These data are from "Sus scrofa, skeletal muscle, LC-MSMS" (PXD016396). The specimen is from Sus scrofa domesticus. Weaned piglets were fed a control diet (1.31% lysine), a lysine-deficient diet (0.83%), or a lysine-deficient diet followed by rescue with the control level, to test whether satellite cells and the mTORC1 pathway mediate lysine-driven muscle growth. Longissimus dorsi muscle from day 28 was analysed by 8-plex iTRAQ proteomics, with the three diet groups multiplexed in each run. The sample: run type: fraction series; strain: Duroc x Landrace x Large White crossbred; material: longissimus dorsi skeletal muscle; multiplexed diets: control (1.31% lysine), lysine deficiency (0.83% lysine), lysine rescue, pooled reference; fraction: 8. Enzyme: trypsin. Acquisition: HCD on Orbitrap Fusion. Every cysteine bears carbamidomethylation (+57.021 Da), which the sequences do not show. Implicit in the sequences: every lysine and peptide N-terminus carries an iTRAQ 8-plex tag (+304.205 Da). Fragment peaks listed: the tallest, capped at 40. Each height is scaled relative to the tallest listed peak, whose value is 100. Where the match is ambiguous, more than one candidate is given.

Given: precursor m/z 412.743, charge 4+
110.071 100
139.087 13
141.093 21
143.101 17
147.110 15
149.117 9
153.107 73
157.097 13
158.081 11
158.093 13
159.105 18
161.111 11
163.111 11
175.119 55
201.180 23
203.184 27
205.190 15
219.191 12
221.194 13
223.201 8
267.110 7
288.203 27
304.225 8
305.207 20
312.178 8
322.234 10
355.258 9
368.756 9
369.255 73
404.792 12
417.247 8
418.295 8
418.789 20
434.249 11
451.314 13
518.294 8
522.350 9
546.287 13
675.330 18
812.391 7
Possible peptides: {"KVHEEEIR": "very strong"}
PTMs: only the fixed ones
Theoretical neutral mass: 1646.9565 Da
Share of listed intensity explained: 44%
Bond coverage: 7 of 7
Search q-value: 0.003
Observed mass: 1646.943 Da
Order taken from the database: none
Fragment assignments:
  175.12 y1
  288.20 y2
  417.25 y3
  546.29 y4
  675.33 y5
  812.39 y6
  369.26 b1++
  418.79 b2++
  158.09 y1-NH3
  267.11 int. HE
  110.07 imm H